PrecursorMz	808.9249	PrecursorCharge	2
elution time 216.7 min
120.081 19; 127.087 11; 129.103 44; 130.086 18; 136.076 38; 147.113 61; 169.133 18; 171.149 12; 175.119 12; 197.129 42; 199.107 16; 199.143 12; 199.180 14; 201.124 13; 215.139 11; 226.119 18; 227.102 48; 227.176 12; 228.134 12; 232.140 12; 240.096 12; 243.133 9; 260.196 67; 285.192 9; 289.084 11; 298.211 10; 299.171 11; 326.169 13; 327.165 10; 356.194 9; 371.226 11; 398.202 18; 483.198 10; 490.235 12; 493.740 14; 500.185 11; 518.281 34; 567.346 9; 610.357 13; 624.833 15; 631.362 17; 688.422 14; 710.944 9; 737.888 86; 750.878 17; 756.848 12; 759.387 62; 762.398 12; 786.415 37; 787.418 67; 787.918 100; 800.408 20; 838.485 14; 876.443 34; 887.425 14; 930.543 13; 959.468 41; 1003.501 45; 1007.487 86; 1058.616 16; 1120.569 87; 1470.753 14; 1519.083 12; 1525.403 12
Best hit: (carb)-VPEKIMNMIEEIK, probability 99%
Modified residues: carbamylation on the N-terminus
Formula: C70H121N17O22S2
Explained intensity: 39%
Species: Homo sapiens
Observed mass: 1615.835 Da
Annotated peaks: y1 at 147.11, y2 at 260.20, y4 at 518.28, y5 at 631.36, y6 at 762.40, y7 at 876.44, y8 at 1007.49, y9 at 1120.57, y10++ at 624.83, y12++ at 737.89, b5 at 610.36, b8++ at 493.74, y1-H2O at 129.10, y1-NH3 at 130.09, y3-H2O at 371.23, precursor-NH3++ at 800.41

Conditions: The sample derives from Homo sapiens. The sample: strain: LoVo. The digesting enzyme was trypsin. MS/MS fragmentation: HCD.